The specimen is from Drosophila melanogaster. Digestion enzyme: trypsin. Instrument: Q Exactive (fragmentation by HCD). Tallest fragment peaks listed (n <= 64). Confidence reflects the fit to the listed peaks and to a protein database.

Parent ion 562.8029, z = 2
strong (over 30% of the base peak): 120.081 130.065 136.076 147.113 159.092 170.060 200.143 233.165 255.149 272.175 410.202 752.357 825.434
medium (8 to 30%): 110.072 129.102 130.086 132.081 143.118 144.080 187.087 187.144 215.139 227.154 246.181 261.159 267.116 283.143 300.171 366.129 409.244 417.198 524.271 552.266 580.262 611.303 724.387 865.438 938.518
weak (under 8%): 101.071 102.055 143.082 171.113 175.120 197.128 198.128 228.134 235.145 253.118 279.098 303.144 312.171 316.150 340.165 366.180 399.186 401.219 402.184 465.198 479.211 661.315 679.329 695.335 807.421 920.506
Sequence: WLTLSDYVK
Chance of being right: 0.99
Also possible: n/a
Modified residues: none | Elemental formula: C54H81N11O15 | Error: -0.1 ppm | Share of listed intensity explained: 49% | From protein: RE65257p (kin17, Q8SXR2) | Order not fixed by the main ion series: none
Fragment ions: 159.09 is immonium W, 272.18 is a2, 825.43 is y7, 136.08 is immonium Y, 147.11 is y1, 611.30 is y5, 938.52 is y8, 129.10 is y1-H2O, 409.24 is y3, 130.09 is y1-NH3, 724.39 is y6, 246.18 is y2, 215.14 is internal LT, 300.17 is b2, 366.13 is internal SDY, 187.14 is internal LT-CO, 417.20 is internal TLSD, 524.27 is y4, 316.15 is internal LSD, 401.22 is b3, 279.10 is internal DY, 920.51 is y8-H2O, 465.20 is internal SDYV, 197.13 is internal LT-H2O, 479.21 is internal LSDY, 807.42 is y7-H2O